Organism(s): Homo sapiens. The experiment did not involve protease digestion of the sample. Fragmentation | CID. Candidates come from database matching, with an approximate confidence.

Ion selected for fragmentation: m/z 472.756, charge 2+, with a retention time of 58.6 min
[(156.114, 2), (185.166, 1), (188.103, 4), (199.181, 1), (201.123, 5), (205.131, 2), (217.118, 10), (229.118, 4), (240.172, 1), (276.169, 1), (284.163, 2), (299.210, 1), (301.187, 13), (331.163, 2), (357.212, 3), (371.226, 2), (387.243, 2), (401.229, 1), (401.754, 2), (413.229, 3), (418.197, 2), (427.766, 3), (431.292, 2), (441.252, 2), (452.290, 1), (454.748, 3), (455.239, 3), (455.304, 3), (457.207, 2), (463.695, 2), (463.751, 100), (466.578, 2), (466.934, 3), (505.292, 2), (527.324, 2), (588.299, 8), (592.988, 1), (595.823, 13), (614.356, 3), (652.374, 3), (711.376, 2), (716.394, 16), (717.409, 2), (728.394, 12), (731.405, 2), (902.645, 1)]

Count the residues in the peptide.
9 residues long.

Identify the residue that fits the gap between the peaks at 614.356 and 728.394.
They sit 114.038 apart, and that matches asparagine (N) (residue mass 114.043).

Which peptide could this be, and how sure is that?
- DLKLGSNPT - firm, 99%

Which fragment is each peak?
precursor-H2O^2+ = 463.751, y7 = 716.394, b7 = 728.394, y2 = 217.118, y6 = 588.299, a2 = 201.123, b2 = 229.118, b3 = 357.212, b8^2+ = 413.229, b6 = 614.356, b7-NH3 = 711.376, y3 = 331.163, b5 = 527.324, y5-H2O = 457.207, y4 = 418.197, b4-H2O = 452.290, KLG internal = 299.210

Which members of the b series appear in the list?
b2, b3, b5, b6, b7 and b8.

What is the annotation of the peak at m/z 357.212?
m/z: 357.212 | Ion: b3 | Description: the first 3 residues (DLK), charge 1+

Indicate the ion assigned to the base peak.
The peak at m/z 463.751 comes from precursor-H2O^2+, that is, the whole peptide after loss of water.